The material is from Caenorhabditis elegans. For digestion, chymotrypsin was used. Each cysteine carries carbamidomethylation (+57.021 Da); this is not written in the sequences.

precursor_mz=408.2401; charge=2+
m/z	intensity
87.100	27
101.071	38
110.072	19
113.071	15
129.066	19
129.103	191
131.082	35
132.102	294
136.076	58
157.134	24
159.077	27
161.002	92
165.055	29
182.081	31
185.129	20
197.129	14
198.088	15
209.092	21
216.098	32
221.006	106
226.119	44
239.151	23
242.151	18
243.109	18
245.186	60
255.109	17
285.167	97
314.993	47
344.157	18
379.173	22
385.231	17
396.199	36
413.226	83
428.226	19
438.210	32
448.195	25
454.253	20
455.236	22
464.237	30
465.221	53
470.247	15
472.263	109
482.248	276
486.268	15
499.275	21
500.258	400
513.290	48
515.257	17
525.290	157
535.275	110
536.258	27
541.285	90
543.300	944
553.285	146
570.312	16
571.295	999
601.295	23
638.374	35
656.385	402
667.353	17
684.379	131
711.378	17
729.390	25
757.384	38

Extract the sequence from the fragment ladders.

The precursor at m/z 408.2401 with charge 2+ has a neutral mass of 814.466 Da.

b ladder (N-terminus first), start = proton (1.007):
b2 285.167: +284.160 = tentatively Q + R, order unknown
b3 413.226: +128.059 = Q
b4 500.258: +87.032 = S
b5 571.295: +71.037 = A
b6 684.379: +113.084 = L/I
Spacing between the final b ion and MH+ minus water: 113.08 = L/I

These steps get as far as (284.160 Da)QSALL, leaving the gaps open. I and L are not distinguished.

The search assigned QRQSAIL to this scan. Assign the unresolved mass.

284.160 Da is QR, whose residues add up to 284.160.
Peptide mass: 814.466 Da (calculated).

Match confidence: very high, 99%
Peak identities:
101.071 a1
131.082 SA-CO internal
132.102 y1
157.134 AI-CO internal
159.077 SA internal
185.129 AI internal
198.088 QS-H2O internal
216.098 QS internal
245.186 y2
285.167 b2
385.231 a3
396.199 b3-NH3
413.226 b3
472.263 a4
482.248 b4-H2O
500.258 b4
543.300 a5
553.285 b5-H2O
571.295 b5
656.385 a6
667.353 b6-NH3
684.379 b6